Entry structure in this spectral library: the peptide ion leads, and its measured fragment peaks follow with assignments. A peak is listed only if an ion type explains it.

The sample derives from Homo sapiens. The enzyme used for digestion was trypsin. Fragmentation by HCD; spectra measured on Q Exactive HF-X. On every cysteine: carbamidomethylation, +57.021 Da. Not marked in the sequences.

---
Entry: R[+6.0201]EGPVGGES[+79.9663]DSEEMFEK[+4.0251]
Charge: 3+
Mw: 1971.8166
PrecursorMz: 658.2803
ms2:
  217.082: 0.050  # int SE
  223.626: 0.138  # b4 2+
  244.093: 0.043  # int GGE
  262.170: 0.147  # y2-H2O
  277.120: 0.054  # int FE
  280.181: 0.218  # y2
  292.172: 0.067  # b2
  301.672: 0.053  # b6 2+
  349.193: 0.702  # b3
  427.249: 0.327  # y3
  446.245: 0.116  # b4
  486.729: 0.076  # b10-H3PO4 2+
  517.319: 0.568  # a5
  530.244: 0.057  # b11-H3PO4 2+
  544.230: 0.205  # y9-H3PO4 2+
  545.314: 1.000  # b5
  558.288: 0.256  # y4
  574.343: 0.073  # a6
  602.336: 0.551  # b6
  637.267: 0.063  # y11-H3PO4 2+
  665.768: 0.089  # y12-H3PO4 2+
  669.320: 0.073  # y5-H2O
  687.333: 0.313  # y5
  760.408: 0.091  # a8
  788.400: 0.202  # b8
  798.367: 0.068  # y6-H2O
  816.375: 0.237  # y6
  857.415: 0.046  # b9-H3PO4
  903.407: 0.318  # y7
  972.448: 0.098  # b10-H3PO4
  1018.429: 0.091  # y8
  1059.477: 0.046  # b11-H3PO4
  1070.425: 0.059  # b10
  1087.457: 0.128  # y9-H3PO4
  1216.502: 0.061  # y10-H3PO4
  1273.521: 0.051  # y11-H3PO4
  1317.561: 0.042  # b13-H3PO4
  1330.542: 0.169  # y12-H3PO4
Confidence: 99%